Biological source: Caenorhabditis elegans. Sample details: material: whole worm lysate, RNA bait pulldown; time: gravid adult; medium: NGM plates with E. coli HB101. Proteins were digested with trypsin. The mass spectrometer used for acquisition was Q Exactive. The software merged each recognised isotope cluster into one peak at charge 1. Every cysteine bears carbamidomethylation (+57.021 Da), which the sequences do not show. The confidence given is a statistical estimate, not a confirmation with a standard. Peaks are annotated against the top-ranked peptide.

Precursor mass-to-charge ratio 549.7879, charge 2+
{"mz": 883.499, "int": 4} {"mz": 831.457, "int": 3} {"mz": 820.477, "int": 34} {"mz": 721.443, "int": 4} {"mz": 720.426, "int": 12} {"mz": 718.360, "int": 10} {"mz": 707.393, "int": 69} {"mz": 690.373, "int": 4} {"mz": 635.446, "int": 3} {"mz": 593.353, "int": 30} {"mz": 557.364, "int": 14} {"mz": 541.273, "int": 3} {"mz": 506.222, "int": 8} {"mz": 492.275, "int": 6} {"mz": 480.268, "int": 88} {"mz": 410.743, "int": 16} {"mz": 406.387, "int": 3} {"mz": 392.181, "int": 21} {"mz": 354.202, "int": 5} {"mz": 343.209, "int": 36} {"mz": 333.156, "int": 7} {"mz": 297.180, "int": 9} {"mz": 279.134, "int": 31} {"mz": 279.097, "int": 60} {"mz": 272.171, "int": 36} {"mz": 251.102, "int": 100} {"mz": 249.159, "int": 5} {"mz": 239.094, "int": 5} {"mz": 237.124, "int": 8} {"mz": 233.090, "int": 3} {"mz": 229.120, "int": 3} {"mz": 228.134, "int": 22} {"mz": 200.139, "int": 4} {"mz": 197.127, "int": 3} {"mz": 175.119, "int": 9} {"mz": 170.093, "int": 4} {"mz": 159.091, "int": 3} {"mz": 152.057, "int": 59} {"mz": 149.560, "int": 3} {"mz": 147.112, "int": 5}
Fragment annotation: 175.119 y1 | 272.171 y2 | 343.209 y3 | 480.268 y4 | 593.353 y5 | 297.180 y5++ | 707.393 y6 | 354.202 y6++ | 820.477 y7 | 410.743 y7++ | 492.275 y8++ | 279.097 b2 | 392.181 b3 | 506.222 b4 | 690.373 y6-NH3 | 251.102 a2 | 541.273 precursor-NH3++ | 200.139 internal-LN-CO | 228.134 internal-LN
Call: DYLNIHAPR
ID confidence: 0.99
Competing matches: none close
Formula: C49H75N15O14
Calculated mass: 1097.5618 Da
Intensity explained: 75%
Source protein: Probable glutamine--tRNA ligase (qars-1, O62431)
Species: Caenorhabditis elegans